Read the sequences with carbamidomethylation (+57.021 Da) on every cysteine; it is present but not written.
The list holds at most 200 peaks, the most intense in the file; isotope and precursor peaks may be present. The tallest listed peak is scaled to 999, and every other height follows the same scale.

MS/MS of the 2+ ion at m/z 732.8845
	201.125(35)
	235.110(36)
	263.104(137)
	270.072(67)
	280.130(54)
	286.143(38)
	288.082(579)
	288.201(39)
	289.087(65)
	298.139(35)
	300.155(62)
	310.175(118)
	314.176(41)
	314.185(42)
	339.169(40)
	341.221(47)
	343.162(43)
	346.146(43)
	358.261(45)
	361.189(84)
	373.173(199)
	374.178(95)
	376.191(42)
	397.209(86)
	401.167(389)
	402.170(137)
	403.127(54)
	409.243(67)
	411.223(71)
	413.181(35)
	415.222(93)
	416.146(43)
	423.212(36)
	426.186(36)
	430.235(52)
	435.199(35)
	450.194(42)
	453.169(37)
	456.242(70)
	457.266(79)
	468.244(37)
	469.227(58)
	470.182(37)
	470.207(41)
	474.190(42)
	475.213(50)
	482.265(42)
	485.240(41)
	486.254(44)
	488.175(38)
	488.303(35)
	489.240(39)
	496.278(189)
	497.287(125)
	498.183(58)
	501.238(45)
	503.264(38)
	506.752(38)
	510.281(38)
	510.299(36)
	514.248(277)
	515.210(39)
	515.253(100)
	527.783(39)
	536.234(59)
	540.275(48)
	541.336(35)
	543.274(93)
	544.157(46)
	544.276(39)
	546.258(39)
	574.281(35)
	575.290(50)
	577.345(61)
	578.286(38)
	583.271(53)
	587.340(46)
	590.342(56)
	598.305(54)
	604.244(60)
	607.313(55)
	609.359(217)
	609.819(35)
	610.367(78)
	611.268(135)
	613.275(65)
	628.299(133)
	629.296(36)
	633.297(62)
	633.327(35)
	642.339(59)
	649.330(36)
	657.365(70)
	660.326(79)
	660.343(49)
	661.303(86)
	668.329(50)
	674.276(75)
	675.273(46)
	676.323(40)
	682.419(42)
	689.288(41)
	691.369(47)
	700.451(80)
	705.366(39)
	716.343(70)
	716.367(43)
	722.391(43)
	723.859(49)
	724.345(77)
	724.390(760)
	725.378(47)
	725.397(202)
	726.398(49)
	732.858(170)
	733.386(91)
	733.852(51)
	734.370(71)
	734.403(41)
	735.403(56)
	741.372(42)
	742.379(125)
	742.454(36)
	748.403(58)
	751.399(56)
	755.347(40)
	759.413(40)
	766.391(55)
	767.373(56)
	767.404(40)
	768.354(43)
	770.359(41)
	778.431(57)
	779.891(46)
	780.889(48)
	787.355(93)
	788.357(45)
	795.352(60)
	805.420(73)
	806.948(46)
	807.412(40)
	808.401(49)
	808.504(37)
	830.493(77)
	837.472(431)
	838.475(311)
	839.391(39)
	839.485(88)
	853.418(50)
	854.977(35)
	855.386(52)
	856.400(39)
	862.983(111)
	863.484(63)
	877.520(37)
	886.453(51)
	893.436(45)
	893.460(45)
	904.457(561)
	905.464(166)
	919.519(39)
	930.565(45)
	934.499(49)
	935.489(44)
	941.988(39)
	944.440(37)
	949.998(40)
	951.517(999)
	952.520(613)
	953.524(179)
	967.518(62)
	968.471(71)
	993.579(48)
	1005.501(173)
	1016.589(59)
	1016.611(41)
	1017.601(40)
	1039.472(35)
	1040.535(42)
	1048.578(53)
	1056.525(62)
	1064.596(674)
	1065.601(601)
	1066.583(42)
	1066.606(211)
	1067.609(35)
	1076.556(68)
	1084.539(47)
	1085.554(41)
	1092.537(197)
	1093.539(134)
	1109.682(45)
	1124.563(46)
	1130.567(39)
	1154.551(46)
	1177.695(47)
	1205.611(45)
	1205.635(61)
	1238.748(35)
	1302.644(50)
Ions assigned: 310.175 -> y2 +YK, 409.243 -> y3 +V, 496.278 -> y4 +S, 609.359 -> y5 +I, 724.390 -> y6 +D, 837.472 -> y7 +I, 951.517 -> y8 +N, 1064.596 -> y9 +L, 1177.695 -> y10 +I, 288.082 -> b3 +DGD, 401.167 -> b4 +I, 514.248 -> b5 +L, 628.299 -> b6 +N, 741.372 -> b7 +I, 856.400 -> b8 +D, 1056.525 -> b10 +IS, 934.499 -> y8-NH3, 270.072 -> b3-H2O, 611.268 -> b6-NH3, 724.345 -> b7-NH3, 839.391 -> b8-NH3, 373.173 -> a4, 486.254 -> a5, 201.125 -> int IS, 341.221 -> int ILN, 343.162 -> int NID, 415.222 -> int DISV, 456.242 -> int DILN, 289.087 -> b3 M+1, 374.178 -> a4 M+1, 402.170 -> b4 M+1, 515.253 -> b5 M+1, 610.367 -> y5 M+1, 725.397 -> y6 M+1, 726.398 -> y6 M+2, 838.475 -> y7 M+1, 839.485 -> y7 M+2, 952.520 -> y8 M+1, 953.524 -> y8 M+2, 1065.601 -> y9 M+1, 1066.606 -> y9 M+2, 1067.609 -> y9 M+3
Putative IDs:
- DGDILNIDISVYK - confident, 99%
PTMs: none; Mass error: +2.5 ppm; Share of listed intensity explained: 49%; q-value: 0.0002; Measured neutral mass: 1463.754 Da; Termini: one end was not made by the enzyme; Order not fixed by the main ion series: D1-D3, Y12-K13

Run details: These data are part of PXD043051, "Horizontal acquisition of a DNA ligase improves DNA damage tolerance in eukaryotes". The analysed material came from Adineta vaga. Conditions of this sample: material: whole animal soluble protein extract. The peptides result from digestion with trypsin. The measurements were made on timsTOF Pro.